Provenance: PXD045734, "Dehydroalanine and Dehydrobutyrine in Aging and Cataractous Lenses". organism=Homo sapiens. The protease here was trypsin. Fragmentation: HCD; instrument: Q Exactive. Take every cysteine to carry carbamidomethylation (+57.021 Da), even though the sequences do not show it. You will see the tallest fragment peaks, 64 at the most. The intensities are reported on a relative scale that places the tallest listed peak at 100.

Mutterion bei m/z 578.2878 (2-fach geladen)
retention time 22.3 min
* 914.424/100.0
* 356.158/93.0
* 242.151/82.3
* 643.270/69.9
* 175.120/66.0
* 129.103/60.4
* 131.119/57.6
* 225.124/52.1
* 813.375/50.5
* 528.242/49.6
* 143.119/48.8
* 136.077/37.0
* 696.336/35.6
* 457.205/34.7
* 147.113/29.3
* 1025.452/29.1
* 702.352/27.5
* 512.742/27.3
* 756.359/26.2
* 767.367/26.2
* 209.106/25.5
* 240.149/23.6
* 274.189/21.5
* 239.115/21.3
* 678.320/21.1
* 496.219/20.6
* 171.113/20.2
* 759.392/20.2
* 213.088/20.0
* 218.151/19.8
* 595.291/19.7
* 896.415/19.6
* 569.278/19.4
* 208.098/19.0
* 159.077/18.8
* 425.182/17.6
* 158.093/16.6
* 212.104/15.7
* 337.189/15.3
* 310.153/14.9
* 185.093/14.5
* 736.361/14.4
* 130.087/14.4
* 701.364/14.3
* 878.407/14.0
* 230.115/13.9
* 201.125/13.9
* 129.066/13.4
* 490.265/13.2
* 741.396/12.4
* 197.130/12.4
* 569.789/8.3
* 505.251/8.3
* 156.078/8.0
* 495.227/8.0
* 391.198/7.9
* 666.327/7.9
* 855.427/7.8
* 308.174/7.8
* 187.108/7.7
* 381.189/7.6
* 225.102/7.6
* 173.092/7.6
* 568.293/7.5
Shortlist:
* IQTGLDATHAE - 99%
Matched intensity: 42%; Backbone bonds with an ion: 7 of 10; Source protein: Alpha-crystallin A chain (CRYAA, P02489); Observed mass: 1154.561 Da; Termini: one end was not made by the enzyme; Residues the ladder does not order: I1-Q2, H9-E11
Annotation: 356.158 (y3); 457.205 (y4); 528.242 (y5); 643.270 (y6); 756.359 (y7); 813.375 (y8); 914.424 (y9); 242.151 (b2); 896.415 (y9-H2O); 1025.452 (y10-NH3); 512.742 (y10-H2O++); 225.124 (b2-NH3); 569.278 (parent-H2O++); 310.153 (internal ATH); 381.189 (internal ATHA); 425.182 (internal DATH)